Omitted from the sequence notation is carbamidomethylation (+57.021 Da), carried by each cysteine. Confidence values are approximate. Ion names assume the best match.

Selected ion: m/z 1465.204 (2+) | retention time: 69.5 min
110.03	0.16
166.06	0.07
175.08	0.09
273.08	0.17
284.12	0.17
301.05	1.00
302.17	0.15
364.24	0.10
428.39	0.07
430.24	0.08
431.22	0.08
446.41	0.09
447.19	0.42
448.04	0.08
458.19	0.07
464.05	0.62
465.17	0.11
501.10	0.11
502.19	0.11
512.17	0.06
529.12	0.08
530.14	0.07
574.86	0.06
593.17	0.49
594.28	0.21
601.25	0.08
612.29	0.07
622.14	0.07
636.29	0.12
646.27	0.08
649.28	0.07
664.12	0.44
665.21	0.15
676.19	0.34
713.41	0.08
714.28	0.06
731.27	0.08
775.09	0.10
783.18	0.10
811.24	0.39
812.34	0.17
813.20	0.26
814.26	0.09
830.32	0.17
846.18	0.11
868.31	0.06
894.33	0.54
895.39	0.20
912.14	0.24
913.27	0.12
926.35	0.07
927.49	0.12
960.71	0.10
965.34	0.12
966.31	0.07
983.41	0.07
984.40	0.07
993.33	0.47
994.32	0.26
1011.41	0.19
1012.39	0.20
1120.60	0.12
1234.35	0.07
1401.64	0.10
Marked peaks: {"b2": 301.05, "b3": 464.05, "b7-H2O": 894.33, "b4": 593.17, "b8-H2O": 993.33, "b5": 664.12, "y4": 447.19, "b6": 811.24, "y7": 676.19, "b8-H2O 13C": 994.32, "y8": 813.20, "b7": 912.14, "b4 13C": 594.28, "b7-H2O 13C": 895.39, "b8": 1011.41, "a2": 273.08, "b6 13C": 812.34, "y16^2": 830.32, "imm(H)": 110.03, "b5 13C": 665.21, "a5": 636.29, "b7 13C": 913.27, "y11": 1120.60, "b3 13C": 465.17, "a6": 783.18, "y8 13C": 814.26, "y1": 175.08, "y4 13C": 448.04, "b5-H2O": 646.27, "y4-NH3": 430.24, "y6-H2O": 601.25, "y14^2": 731.27, "a8": 983.41, "y9": 926.35}
Plausible peptides:
  YHYEAFTVPYPTLNLGHIHGGDASNR, confident, 99%
Mods: none | Formula: C133H189N37O39 | Backbone bonds with an ion: 15 of 25 | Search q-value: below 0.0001

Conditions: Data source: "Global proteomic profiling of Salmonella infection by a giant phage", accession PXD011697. Biological source: Salmonella phage SPN3US. Sample details: material: cells; medium: M9CA medium with glucose. Proteins were subjected to digestion with trypsin. The mass spectrometer was Orbitrap Fusion Lumos. Fragments were measured at unit resolution, so match them within 0.5 m/z.